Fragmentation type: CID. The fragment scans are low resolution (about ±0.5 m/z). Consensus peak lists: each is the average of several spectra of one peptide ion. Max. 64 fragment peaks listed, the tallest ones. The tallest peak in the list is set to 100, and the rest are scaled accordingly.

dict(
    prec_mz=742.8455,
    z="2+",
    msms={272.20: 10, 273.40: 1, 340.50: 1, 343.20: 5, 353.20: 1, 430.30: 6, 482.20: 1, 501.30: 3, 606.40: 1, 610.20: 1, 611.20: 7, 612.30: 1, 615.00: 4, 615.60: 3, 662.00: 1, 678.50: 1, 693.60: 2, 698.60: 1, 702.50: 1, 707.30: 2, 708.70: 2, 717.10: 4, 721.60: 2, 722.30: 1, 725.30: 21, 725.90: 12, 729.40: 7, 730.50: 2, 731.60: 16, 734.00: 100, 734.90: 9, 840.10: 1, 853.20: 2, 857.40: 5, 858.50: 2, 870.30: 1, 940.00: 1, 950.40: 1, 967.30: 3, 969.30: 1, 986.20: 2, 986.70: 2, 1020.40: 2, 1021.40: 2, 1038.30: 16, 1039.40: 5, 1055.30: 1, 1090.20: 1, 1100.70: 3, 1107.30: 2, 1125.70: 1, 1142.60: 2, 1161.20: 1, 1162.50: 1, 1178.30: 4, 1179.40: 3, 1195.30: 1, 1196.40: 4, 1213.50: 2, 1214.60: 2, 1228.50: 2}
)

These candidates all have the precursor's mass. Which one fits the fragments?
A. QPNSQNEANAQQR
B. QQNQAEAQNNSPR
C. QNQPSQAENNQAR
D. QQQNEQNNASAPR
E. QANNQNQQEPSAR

D - QQQNEQNNASAPR.

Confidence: 99%
Annotated peaks:
- 272.20: y2
- 343.20: y3
- 430.30: y4
- 501.30: y5
- 611.20: b5-17
- 612.30: b5-17 M+1
- 615.00: y11(2+)
- 729.40: y7
- 730.50: y7 M+1
- 734.00: prec-18(2+)
- 857.40: y8
- 858.50: y8 M+1
- 1038.30: b9-17
- 1039.40: b9-17 M+1
- 1142.60: b10
- 1213.50: b11
- 1214.60: b11 M+1
- 1228.50: y11